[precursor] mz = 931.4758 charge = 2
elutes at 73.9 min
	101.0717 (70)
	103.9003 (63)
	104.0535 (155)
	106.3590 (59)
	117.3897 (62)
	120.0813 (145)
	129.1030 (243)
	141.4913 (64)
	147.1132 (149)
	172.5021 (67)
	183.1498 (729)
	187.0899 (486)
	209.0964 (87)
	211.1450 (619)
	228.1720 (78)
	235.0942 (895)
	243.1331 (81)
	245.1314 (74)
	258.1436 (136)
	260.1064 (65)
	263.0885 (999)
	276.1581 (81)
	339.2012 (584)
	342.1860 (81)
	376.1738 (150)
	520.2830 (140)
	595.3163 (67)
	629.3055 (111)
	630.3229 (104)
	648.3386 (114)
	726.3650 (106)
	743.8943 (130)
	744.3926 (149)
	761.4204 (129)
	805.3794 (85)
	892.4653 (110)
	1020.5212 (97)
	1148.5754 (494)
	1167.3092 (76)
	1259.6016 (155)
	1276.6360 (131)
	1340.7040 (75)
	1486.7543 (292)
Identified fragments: 147.1132 -> y1, 276.1581 -> y2, 520.2830 -> y4, 648.3386 -> y5, 761.4204 -> y6, 892.4653 -> y7, 1020.5212 -> y8, 1148.5754 -> y10, 1276.6360 -> y11, 1486.7543 -> y13, 743.8943 -> y13^2, 263.0885 -> b2, 376.1738 -> b3, 129.1030 -> y1-18, 258.1436 -> y2-18, 630.3229 -> y5-18, 744.3926 -> y6-17, 1259.6016 -> y11-17, 235.0942 -> a2, 183.1498 -> internal-LP-28, 211.1450 -> internal-LP, 243.1331 -> internal-LE, 245.1314 -> internal-ML, 260.1064 -> internal-QM, 339.2012 -> internal-PLQ, 342.1860 -> internal-MLP, 595.3163 -> internal-PLQGAQ, 101.0717 -> imm Q, 104.0535 -> imm M
Rank 1: MMLPLQGAQMLQMLEK
Conf.: 0.99
Modified residues: none | Elemental formula: C80H140N20O22S4 | Calculated mass: 1860.9334 Da | Explained intensity: 82% | Precursor neutral mass: 1860.937 Da | Order not shown by the fragments: P4-L5, G7-A8, M13-L14

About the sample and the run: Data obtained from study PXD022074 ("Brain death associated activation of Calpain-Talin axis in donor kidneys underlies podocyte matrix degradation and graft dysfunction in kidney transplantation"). Organism: Homo sapiens. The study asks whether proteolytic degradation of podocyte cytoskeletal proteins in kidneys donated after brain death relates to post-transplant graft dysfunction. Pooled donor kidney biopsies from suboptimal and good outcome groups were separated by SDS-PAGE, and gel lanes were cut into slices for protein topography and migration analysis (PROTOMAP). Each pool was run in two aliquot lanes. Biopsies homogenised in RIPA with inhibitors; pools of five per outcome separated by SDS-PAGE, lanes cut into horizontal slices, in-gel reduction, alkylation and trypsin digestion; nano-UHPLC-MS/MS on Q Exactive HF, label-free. The sample: run type: fraction series; material: kidney cortex biopsy, pooled; fraction: gel slice 16. Digestion was done with trypsin. Spectra from Q Exactive HF.